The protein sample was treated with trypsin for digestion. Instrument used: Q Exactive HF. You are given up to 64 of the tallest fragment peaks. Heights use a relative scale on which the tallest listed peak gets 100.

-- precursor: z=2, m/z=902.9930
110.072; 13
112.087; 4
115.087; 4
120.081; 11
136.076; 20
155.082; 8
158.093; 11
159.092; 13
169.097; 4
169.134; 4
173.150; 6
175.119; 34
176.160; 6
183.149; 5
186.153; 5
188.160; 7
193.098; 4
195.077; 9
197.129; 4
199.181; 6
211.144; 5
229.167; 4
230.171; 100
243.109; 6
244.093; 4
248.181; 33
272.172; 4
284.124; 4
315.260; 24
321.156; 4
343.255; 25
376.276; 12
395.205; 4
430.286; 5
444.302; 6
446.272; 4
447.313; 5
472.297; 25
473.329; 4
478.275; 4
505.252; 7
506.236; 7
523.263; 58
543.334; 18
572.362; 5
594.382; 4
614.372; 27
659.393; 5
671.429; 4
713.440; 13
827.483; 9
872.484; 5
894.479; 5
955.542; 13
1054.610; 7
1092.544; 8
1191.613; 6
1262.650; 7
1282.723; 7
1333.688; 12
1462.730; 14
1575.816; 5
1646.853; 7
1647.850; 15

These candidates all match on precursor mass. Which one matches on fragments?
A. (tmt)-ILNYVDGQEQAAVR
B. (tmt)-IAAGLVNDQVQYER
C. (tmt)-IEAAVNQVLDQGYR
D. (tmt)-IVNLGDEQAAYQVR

Choose C, (tmt)-IEAAVNQVLDQGYR. Ion types: b and y; matched: 3 for A, 3 for B, 17 for C and 3 for D.

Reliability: 99%
Marked peaks:
ion	m/z
y1	175.119
y3	395.205
y4	523.263
y9	1092.544
y10	1191.613
y11	1262.650
y12	1333.688
y13	1462.730
b1	343.255
b2	472.297
b3	543.334
b4	614.372
b5	713.440
b6	827.483
b7	955.542
b8	1054.610
b10	1282.723
y1-NH3	158.093
y2-NH3	321.156
y4-H2O	505.252
y4-NH3	506.236
a1	315.260
a2	444.302
precursor-NH3++	894.479
int. NQ	243.109
int. DQ	244.093
immonium R-NH3	112.087
immonium Y	136.076
tag ion	230.171